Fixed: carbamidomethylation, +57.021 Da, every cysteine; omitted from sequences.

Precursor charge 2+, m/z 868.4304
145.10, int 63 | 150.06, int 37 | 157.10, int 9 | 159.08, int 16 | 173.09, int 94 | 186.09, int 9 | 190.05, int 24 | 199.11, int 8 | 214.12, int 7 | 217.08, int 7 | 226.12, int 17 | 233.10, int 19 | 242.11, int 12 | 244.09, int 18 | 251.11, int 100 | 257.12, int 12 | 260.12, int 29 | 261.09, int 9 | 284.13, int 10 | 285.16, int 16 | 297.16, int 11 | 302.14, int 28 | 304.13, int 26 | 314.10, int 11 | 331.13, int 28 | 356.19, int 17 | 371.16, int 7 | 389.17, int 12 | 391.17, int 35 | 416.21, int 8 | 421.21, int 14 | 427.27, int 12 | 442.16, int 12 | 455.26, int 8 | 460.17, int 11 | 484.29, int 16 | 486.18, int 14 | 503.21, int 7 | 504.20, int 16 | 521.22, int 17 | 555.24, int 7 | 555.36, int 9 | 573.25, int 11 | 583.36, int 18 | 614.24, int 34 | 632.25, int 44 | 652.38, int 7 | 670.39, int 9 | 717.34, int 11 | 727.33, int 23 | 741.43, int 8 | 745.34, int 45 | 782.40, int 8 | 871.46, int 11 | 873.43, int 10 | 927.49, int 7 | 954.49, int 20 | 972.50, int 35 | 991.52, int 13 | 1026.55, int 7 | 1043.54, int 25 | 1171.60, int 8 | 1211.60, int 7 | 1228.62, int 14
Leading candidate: TAESDQIKVAQGVSATM - firm
PTMs: none | Intensity explained: 78% | Peptide ends: one end was not made by the enzyme
Annotation:
- 145.10: a2
- 150.06: y1
- 157.10: GV internal
- 159.08: SA internal
- 173.09: b2
- 186.09: QG internal
- 217.08: ES internal
- 233.10: y2-H2O
- 242.11: SAT-H2O internal
- 244.09: DQ internal
- 251.11: y2
- 257.12: AQG internal
- 260.12: SAT internal
- 284.13: b3-H2O
- 285.16: QGV internal
- 302.14: b3
- 304.13: y3-H2O
- 331.13: SDQ internal
- 356.19: VAQG internal
- 371.16: b4-H2O
- 389.17: b4
- 391.17: y4-H2O
- 427.27: KVAQ internal
- 460.17: ESDQ internal
- 486.18: b5-H2O
- 504.20: b5
- 614.24: b6-H2O
- 632.25: b6
- 717.34: a7
- 727.33: b7-H2O
- 745.34: b7
- 873.43: b8
- 954.49: b9-H2O
- 972.50: b9
- 991.52: y10
- 1043.54: b10
- 1171.60: b11
- 1211.60: b12-NH3
- 1228.62: b12

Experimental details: Sample species: Caenorhabditis elegans. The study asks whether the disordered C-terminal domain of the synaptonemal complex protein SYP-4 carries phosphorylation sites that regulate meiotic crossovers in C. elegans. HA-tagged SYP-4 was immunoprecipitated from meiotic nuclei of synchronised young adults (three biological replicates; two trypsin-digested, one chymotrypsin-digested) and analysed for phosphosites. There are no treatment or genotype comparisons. Sample details: strain: syp-4::ha(ie29); gfp::cosa-1(meIs8); genotype: HA-tagged SYP-4, GFP-tagged COSA-1; material: meiotic nuclei from germline; time: young adult (48 hours after L1); medium: peptone-enriched nematode growth medium with E. coli OP50; treatment: bait: anti-HA antibody (SYP-4::HA); extract: anti-HA immunoprecipitation, in-gel digestion. For digestion, chymotrypsin was used.